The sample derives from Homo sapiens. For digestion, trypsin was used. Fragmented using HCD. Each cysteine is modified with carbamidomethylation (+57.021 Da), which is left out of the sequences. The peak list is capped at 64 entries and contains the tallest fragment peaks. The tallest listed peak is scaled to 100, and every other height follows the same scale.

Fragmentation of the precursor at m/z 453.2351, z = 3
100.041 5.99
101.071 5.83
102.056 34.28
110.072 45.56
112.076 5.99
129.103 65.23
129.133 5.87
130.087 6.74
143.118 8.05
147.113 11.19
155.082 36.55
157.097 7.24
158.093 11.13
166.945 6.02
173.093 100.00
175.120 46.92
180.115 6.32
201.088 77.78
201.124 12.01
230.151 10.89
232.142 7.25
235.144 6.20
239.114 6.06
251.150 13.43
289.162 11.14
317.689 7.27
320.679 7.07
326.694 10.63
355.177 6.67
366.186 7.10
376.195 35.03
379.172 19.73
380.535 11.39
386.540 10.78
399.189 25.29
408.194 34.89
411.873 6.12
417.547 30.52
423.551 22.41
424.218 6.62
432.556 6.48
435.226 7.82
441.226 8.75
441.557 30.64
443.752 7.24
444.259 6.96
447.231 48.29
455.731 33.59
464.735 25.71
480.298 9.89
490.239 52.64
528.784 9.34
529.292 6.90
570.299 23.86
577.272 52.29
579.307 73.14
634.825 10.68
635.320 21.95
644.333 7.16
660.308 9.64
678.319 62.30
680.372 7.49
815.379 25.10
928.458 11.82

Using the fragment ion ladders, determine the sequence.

Precursor record: m/z 453.2351 | charge 3+ | neutral mass 1356.683 Da.

Series: y; read from: C-terminus; start: water plus a proton (19.018):
y1 175.120: +156.102 = R
y2 232.142: +57.022 = G
y3 289.162: +57.020 = G
y4 376.195: +87.033 = S
y5 490.239: +114.044 = N
y6 577.272: +87.033 = S
y7 678.319: +101.047 = T
y8 815.379: +137.060 = H
y9 928.458: +113.079 = L/I
Intact peptide (MH+) less the final y ion: 429.23 = a stretch that the mass alone does not identify

In the b series, reading runs from the N-terminus and begins at a proton (1.007):
b2 201.088: +200.081 = a gap (could be A + E, in either order)
b? 680.372: +479.284 = a stretch that the mass alone does not identify

Given the precursor mass, the b ion at 201.088 and the y ion at 928.458 break bonds that are 229.15 apart: a gap (could be K + T, in either order)

These singly charged ions give only part of the sequence: <gap 200.081><gap 229.15>LHTSNSGGR. L = Leu or Ile.

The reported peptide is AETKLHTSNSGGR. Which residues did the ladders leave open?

Gap 200.081 -> AE (200.080)
Gap 229.15 -> TK (229.143)
Peptide mass: 1356.675 Da (calculated).

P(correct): 99%
Peak annotations: y1 (175.120); y2 (232.142); y3 (289.162); y4 (376.195); y5 (490.239); y6 (577.272); y7 (678.319); y8 (815.379); y8^2 (408.194); y9 (928.458); y9^2 (464.735); y10^2 (528.784); y11^2 (579.307); y11^3 (386.540); b2 (201.088); b6 (680.372); y1-NH3 (158.093); y7-H2O (660.308); y8-H2O^2 (399.189); y9-H2O^2 (455.731); y11-H2O^2 (570.299); y12-H2O^2 (634.825); y12-NH3^2 (635.320); a2 (173.093); precursor-H2O^3 (447.231); int. TK (230.151); int. HT (239.114); int. LH (251.150); int. TKLH (480.298); immonium E (102.056); immonium H (110.072)